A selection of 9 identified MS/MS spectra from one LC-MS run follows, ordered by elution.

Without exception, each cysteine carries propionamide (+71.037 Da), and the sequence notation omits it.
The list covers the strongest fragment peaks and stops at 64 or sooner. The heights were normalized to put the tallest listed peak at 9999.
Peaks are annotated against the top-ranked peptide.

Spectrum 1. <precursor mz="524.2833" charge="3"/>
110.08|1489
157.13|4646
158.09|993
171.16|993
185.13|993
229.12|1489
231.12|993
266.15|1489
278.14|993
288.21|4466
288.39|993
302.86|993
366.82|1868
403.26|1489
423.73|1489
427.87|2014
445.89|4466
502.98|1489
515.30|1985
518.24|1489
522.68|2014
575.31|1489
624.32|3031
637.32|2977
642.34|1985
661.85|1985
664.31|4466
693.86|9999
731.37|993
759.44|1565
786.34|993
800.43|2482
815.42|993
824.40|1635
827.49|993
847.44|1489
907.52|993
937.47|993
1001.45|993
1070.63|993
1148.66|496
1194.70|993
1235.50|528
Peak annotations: y2 +LR 288.21, y5 +NM[Oxidation]D 664.31, y11++ 637.32, y12++ +L 693.86, b2 +AL 185.13, b9 907.52, y1-NH3 158.09, a2 157.13
Leading candidate: ALLGSKHTVNM[Oxidation]DLR (prob. 90%)
Theoretical neutral mass: 1569.8297 Da | Cleavages seen: 4 of 13 | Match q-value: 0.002

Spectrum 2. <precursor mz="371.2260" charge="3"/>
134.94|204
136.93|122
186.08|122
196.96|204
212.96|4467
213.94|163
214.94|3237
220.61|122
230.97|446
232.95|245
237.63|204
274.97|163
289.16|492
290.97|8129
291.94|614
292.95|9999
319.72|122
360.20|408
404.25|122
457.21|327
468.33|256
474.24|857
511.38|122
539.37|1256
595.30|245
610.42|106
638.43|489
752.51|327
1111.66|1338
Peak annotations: y3 +GGR 289.16, y4 +A 360.20, y5 +N 474.24, y5++ 237.63, b4 468.33, b5 +A 539.37, b6 +V 638.43, b6++ 319.72, y5-NH3 457.21
Leading candidate: IRVVAVNAGGR (prob. 90%)
Theoretical neutral mass: 1110.6622 Da | Cleavages seen: 5 of 10 | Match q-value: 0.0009

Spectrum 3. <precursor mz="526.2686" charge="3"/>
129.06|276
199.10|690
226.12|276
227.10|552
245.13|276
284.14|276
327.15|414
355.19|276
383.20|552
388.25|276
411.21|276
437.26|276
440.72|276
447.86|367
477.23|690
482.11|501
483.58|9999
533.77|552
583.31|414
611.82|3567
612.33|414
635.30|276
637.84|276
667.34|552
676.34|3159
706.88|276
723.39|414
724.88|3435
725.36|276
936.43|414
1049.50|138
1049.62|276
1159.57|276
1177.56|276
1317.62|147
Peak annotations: y7++ 477.23, y8++ +I 533.77, y9++ +V 583.31, y10++ +G 611.82, y11++ +E 676.34, y12+++ +P 483.58, b3 +GAP 226.12, y7-NH3 936.43, internal PE 227.10
Leading candidate: GAPEGVIDRCAYVR (prob. 90%)
Theoretical neutral mass: 1575.7828 Da | Cleavages seen: 6 of 13 | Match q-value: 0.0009

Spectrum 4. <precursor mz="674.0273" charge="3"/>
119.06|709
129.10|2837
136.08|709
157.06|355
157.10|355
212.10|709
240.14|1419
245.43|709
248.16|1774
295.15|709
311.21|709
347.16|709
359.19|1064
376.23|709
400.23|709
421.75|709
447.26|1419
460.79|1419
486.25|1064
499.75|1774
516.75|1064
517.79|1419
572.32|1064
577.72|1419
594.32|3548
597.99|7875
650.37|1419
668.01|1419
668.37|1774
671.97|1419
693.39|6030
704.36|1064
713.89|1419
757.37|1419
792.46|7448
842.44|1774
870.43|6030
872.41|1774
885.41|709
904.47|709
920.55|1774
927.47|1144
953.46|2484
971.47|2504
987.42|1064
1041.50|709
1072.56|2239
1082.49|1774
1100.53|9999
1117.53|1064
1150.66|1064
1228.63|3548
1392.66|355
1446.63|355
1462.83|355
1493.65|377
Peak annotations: y2 +TK 248.16, y4 +AQ 447.26, y5 +F 594.32, y6 +V 693.39, y7 +V 792.46, y8 +K 920.55, y8++ 460.79, y10 +TE 1150.66, y16+++ 597.99, b8 870.43, b9 +T 971.47, b9++ 486.25, b10 +E 1100.53, b11 +K 1228.63, b13++ +VV 713.89, y1-H2O 129.10, y3-NH3 359.19, b9-H2O 953.46, b10-H2O 1082.49, a8 842.44, precursor-NH3+++ 668.37
Leading candidate: LDEREGGITEKVVFAQTK (prob. 90%)
Theoretical neutral mass: 2019.0637 Da | Cleavages seen: 9 of 17 | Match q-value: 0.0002

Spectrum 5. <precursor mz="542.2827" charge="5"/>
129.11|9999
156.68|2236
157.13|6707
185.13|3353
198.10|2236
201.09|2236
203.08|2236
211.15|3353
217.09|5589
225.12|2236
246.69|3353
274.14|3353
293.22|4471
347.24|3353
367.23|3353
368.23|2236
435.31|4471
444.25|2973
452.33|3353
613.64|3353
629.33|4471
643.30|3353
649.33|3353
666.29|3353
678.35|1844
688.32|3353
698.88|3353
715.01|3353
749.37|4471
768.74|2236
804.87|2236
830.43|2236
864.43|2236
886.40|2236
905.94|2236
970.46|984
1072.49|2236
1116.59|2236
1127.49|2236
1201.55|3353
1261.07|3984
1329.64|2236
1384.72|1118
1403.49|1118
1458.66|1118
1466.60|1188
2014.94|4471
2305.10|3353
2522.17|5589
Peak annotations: y9 1127.49, y12++ +KEL 749.37, y14++ +TE 864.43, y16+++ +AE 643.30, y17 +S 2014.94, y18+++ +Q 715.01, b4 452.33, b6++ +LQ 347.24, y13-H2O++ 804.87
Leading candidate: IKPLLQSAETEKELAEMKDNYEK (prob. 90%)
Theoretical neutral mass: 2706.3786 Da | Cleavages seen: 7 of 22 | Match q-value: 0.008

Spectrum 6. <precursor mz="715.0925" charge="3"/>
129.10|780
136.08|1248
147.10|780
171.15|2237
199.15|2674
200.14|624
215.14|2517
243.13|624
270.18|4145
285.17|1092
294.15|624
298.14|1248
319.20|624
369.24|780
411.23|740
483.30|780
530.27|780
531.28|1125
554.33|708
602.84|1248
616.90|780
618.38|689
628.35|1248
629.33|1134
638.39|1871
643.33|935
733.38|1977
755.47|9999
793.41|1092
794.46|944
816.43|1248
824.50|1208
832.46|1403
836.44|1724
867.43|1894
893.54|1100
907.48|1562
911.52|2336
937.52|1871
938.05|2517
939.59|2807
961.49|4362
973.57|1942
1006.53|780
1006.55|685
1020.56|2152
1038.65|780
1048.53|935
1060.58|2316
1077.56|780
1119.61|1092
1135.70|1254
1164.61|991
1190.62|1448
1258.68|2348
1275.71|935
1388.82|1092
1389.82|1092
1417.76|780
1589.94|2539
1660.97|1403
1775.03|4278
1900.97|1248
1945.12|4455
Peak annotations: y7 755.47, y9 +AL 939.59, y10 +V 1038.65, y11 +P 1135.70, y12++ +P 616.90, y16 1589.94, y17 +A 1660.97, y18 +N 1775.03, y20 +AV 1945.12, b2 +VV 199.15, b3 +A 270.18, b5 +VN 483.30, b6 +A 554.33, b10 911.52, b13++ +PPV 602.84, b14 +A 1275.71, b15 +L 1388.82, y1-H2O 129.10, y7-H2O++ 369.24, b14-NH3 1258.68, a2 171.15, internal PEA 298.14, b15 isotope 1389.82
Leading candidate: VVAVNAGGRSPPVALPEAVLVK (prob. 99%)
Theoretical neutral mass: 2142.2525 Da | Cleavages seen: 11 of 21 | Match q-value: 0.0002

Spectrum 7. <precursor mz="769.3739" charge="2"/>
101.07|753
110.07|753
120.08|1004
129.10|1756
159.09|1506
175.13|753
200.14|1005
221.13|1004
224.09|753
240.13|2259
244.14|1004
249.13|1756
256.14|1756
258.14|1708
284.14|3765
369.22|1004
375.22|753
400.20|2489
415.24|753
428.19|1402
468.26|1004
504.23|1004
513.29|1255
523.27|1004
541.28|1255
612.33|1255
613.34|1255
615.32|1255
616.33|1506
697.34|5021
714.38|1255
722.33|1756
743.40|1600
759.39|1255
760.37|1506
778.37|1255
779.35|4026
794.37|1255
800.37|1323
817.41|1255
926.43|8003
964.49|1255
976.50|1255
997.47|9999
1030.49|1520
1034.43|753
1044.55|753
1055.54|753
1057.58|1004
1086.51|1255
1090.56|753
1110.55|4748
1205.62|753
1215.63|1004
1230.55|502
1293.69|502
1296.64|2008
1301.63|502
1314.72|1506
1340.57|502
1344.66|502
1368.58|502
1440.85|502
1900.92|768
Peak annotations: y3 +VEK 375.22, y6 +SME 722.33, y7 +G 779.35, y8 +F 926.43, y9 +A 997.47, y10 +I 1110.55, y11 +W 1296.64, y12++ +P 697.34, b4 428.19, b5 +I 541.28, b7 +AF 759.39, y2-H2O 258.14, b5-H2O 523.27, a5 513.29, precursor-H2O++ 760.37, internal PW-CO 256.14, internal PW 284.14, internal PWIA 468.26, imm. F 120.08
Leading candidate: GSPWIAFGSMEVEK (prob. 99%)
Theoretical neutral mass: 1536.7283 Da | Cleavages seen: 8 of 13 | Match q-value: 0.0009

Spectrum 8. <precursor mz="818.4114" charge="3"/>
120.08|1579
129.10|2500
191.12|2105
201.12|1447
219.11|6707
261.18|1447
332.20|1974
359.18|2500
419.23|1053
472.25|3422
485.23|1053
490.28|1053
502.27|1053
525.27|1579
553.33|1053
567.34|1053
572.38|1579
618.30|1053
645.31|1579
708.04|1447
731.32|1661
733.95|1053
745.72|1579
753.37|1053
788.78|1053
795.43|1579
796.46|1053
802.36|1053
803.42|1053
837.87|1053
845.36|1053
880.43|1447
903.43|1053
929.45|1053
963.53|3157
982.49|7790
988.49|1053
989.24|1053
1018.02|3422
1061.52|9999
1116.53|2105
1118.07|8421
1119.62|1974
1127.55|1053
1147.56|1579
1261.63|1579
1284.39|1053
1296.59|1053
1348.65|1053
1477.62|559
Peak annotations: y6 572.38, y9 +DEF 963.53, y11 +GV 1119.62, y16++ 795.43, y20++ 982.49, y22++ +SA 1061.52, y23++ +L 1118.07, b2 +AF 219.11, b3 +L 332.20, b4 +S 419.23, y2-NH3 201.12, b5-H2O 472.25, b8-H2O 731.32, a2 191.12, imm. F 120.08
Leading candidate: AFLSAGDSDGDGKIGVDEFAALVKA (prob. 90%)
Theoretical neutral mass: 2452.2122 Da | Cleavages seen: 8 of 24 | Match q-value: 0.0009

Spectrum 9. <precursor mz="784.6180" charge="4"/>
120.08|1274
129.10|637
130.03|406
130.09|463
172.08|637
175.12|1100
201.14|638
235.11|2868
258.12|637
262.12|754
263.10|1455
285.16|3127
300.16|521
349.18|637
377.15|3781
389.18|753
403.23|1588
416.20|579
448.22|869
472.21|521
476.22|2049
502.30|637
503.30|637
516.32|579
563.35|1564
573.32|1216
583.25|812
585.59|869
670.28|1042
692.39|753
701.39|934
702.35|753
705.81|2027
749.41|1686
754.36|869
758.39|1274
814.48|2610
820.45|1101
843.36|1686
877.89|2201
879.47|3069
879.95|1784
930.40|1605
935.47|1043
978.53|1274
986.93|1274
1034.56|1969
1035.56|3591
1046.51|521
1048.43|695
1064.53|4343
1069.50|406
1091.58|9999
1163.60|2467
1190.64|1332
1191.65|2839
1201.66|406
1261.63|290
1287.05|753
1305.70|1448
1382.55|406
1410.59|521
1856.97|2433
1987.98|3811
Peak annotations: y5 563.35, y6 +E 692.39, y7 +G 749.41, y8 +A 820.45, y9 +D 935.47, y10 +E 1064.53, y11 +V 1163.60, b8 1048.43, b11++ +YAG 670.28, b12 +A 1410.59, b12++ 705.81, b14++ +FQ 843.36, b15++ +C 930.40, b16++ +L 986.93, b22++ 1287.05, y10-H2O 1046.51, imm. F 120.08
Leading candidate: SHREPYYDYAGAFQCLVEDAGEVAFVK (prob. 90%)
Theoretical neutral mass: 3134.4444 Da | Cleavages seen: 12 of 26 | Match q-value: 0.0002

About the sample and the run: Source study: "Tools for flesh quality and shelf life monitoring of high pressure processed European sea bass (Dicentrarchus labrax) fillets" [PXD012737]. Organism(s): Dicentrarchus labrax. The study tests how high pressure processing (600 MPa, 25 °C, 5 min) affects the quality and shelf life of European sea bass fillets stored at 2 °C, compared with unprocessed control fillets. Label-free SWATH-MS proteomics was run on pooled myofibrillar and sarcoplasmic protein extracts from control and processed fillets after short-term and long-term storage. Myofibrillar (Tris/DTT/SDS) or sarcoplasmic (Tris) muscle extracts, acrylamide alkylation, short-GeLC in-gel trypsin digestion, C18 cleanup; nanoLC ChromXP C18 45 min gradient, TripleTOF 5600, IDA library of pooled mixture then SWATH per pool. Experimental condition: run type: pooled QC. Cleavage enzyme: trypsin. Measurements were performed with TripleTOF 5600 as the instrument.